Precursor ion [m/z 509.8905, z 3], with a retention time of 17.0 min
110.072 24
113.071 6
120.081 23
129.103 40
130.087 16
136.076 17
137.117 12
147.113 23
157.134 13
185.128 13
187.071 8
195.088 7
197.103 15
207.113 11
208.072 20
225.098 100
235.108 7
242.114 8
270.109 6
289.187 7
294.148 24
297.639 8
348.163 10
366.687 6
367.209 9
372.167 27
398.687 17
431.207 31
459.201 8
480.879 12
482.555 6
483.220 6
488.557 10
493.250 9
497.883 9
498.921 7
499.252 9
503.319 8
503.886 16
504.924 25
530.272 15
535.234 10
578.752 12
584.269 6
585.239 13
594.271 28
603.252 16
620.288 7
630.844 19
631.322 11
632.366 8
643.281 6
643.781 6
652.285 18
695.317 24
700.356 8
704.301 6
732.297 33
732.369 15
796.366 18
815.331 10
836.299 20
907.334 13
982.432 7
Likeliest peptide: SHFSSGETTYHM[+15.9949]K (secure, 99%)
PTMs: oxidation on M12 | Mass error: +2.4 ppm | Bonds covered: 12 of 12 | Source protein: RE53605p1 (ps-RK, A0A023UKB8) | Neutral mass: 1526.650 Da | Order not fixed by the main ion series: none
Interpreted peaks:
m/z 225.098: b2
m/z 129.103: y1-H2O
m/z 732.297: b7
m/z 431.207: y3
m/z 594.271: y4
m/z 372.167: b3
m/z 294.148: y2
m/z 695.317: y5
m/z 110.072: imm(H)
m/z 147.113: y1
m/z 120.081: imm(F)
m/z 652.285: y11 2+
m/z 796.366: y6
m/z 136.076: imm(Y)
m/z 398.687: y6 2+
m/z 130.087: y1-NH3
m/z 603.252: b6
m/z 503.886: precursor-H2O 3+
m/z 530.272: y4-CH4SO
m/z 197.103: a2
m/z 732.369: y6-CH4SO
m/z 585.239: b6-H2O
m/z 480.879: y12 3+
m/z 578.752: y10 2+
m/z 207.113: internal FS-CO
m/z 631.322: y5-CH4SO
m/z 488.557: precursor-CH4SO 3+
m/z 348.163: y5 2+
m/z 535.234: y9 2+
m/z 815.331: b8-H2O
m/z 367.209: y3-CH4SO
m/z 459.201: b4
m/z 187.071: internal GE
m/z 297.639: y4 2+
m/z 235.108: internal FS
m/z 620.288: y11-CH4SO 2+
m/z 982.432: y8
m/z 366.687: y6-CH4SO 2+
m/z 704.301: a7
m/z 643.781: y11-H2O 2+ 13C
m/z 643.281: y11-H2O 2+

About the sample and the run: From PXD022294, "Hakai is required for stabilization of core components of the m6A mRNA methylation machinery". The sample originates from Drosophila melanogaster. The study asks how the E3 ubiquitin ligase Hakai contributes to the m6A mRNA methyltransferase complex in Drosophila S2R+ cells. Proteome analyses compared Hakai-depleted cells with lacZ dsRNA control cells using SILAC forward and reverse label swaps, and label-free proteomes were acquired for control knockdowns. The sample: strain: S2R+; material: cells; silac mix: Hakai knockdown (heavy) vs lacZ control knockdown (light), forward. The digest was prepared with trypsin. Note that the data were acquired on Q Exactive Plus with HCD fragmentation.